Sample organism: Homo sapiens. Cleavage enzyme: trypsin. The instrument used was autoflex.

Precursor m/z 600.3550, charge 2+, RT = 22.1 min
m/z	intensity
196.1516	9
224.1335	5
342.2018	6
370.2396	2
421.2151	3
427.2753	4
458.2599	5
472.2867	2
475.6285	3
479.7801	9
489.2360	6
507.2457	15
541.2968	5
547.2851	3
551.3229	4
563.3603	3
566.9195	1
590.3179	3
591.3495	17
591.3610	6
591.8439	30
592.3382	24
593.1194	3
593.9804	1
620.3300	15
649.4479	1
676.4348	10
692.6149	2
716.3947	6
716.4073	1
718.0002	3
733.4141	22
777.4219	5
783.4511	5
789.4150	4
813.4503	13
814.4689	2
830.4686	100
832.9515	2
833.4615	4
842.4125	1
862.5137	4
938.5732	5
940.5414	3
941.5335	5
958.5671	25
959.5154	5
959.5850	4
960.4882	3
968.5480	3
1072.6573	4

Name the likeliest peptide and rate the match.
#1 QIKPLLSASSR (very strong)

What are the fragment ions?
830.4686 -> y8; 591.8439 -> p-NH3^2; 958.5671 -> y9; 733.4141 -> y7; 591.3495 -> p-H2O^2; 620.3300 -> y6; 507.2457 -> y5; 813.4503 -> y8-NH3; 676.4348 -> b6-NH3; 479.7801 -> y9^2; 716.3947 -> y7-NH3; 489.2360 -> y5-H2O; 224.1335 -> b2-H2O; 938.5732 -> b9; 941.5335 -> y9-NH3; 563.3603 -> b5-NH3; 940.5414 -> y9-H2O; 370.2396 -> b3

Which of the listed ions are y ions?
y5, y6, y7, y8 and y9.

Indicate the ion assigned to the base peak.
m/z: 830.4686 | Ion: y8 | Description: the last 8 residues (PLLSASSR), charge 1+